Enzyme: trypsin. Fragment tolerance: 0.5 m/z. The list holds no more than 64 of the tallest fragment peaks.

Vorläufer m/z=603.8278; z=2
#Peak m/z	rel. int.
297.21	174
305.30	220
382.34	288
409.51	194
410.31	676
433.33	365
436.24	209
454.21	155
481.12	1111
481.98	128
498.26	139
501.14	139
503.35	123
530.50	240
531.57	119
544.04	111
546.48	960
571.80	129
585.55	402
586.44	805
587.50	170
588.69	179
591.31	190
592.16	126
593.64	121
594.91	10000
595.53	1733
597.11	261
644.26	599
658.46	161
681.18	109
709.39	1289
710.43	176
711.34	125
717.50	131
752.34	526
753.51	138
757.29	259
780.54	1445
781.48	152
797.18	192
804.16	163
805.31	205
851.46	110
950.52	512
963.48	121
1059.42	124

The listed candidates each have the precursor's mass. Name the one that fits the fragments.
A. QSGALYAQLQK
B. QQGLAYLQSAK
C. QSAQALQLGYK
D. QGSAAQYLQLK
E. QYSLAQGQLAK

QQGLAYLQSAK, option B. b and y ions that find a matching peak: 1 for A, 7 for B, 0 for C, 1 for D and 1 for E.

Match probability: 0.99
Peak labels:
305.30 y3+
410.31 b4-NH3+
433.33 y4+
546.48 y5+
594.91 precursor-H2O++
644.26 b6-NH3+
709.39 y6+
710.43 y6+ M+1
757.29 b7-NH3+
780.54 y7+
781.48 y7+ M+1
950.52 y9+